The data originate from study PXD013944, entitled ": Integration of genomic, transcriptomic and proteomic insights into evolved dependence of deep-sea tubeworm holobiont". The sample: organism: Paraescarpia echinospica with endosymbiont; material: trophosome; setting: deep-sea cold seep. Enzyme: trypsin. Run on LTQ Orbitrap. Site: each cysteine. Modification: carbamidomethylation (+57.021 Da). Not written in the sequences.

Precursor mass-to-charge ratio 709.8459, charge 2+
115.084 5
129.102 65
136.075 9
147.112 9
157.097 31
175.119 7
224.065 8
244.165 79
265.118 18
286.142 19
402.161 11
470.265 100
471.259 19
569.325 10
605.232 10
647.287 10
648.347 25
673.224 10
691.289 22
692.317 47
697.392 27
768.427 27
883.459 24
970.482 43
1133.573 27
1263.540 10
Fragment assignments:
ion	m/z
a2	129.102
immonium Y	136.075
y1	147.112
b2	157.097
y2	244.165
b3	286.142
y4	470.265
y5	569.325
y7	697.392
y8	768.427
y9	883.459
y10	970.482
Best hit: GVEYSDAGAVPEPK - very high, 99%
Elemental formula: C62H95N15O23
Calculated mass: 1417.6725 Da
Precursor mass error: +3.3 ppm
Share of listed intensity explained: 66%
Measured neutral mass: 1417.677 Da
Residues whose order the peaks leave open: G1-V2, G8-A9, P11-E12